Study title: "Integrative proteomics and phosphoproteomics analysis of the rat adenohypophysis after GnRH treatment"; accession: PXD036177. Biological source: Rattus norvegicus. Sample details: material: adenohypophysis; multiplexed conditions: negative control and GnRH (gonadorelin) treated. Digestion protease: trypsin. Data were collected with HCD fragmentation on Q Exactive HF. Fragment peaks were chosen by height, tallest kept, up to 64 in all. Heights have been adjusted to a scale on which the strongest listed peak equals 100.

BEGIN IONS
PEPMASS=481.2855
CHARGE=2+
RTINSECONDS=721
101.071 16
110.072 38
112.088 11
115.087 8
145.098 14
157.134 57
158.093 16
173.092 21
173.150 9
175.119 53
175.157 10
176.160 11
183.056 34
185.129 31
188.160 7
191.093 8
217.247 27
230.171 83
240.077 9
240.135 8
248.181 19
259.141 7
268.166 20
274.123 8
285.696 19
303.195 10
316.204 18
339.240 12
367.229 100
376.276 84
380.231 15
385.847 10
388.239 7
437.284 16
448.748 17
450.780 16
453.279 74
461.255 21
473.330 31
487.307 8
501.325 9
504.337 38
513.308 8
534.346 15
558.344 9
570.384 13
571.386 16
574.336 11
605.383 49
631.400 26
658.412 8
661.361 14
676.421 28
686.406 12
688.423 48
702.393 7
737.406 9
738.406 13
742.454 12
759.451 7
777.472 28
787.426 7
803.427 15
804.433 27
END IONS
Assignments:
- y1, 175.119
- y4, 461.255
- y5, 574.336
- y6, 661.361
- b2, 388.239
- b3, 501.325
- b4, 558.344
- b5, 686.406
- y1-17, 158.093
- y2-17, 259.141
- a3, 473.330
- a5, 658.412
- immonium Q, 101.071
- immonium R-17, 112.088
- intact tag, 230.171
Call: [+229.1629]-ASIGQTR
Probability: 90%
Formula: C37[13C]4H73N12[15N]O13; Calculated monoisotopic mass: 960.5555 Da; Mass error: +0.9 ppm; Explained intensity: 22%; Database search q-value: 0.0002; Measured neutral mass: 960.556 Da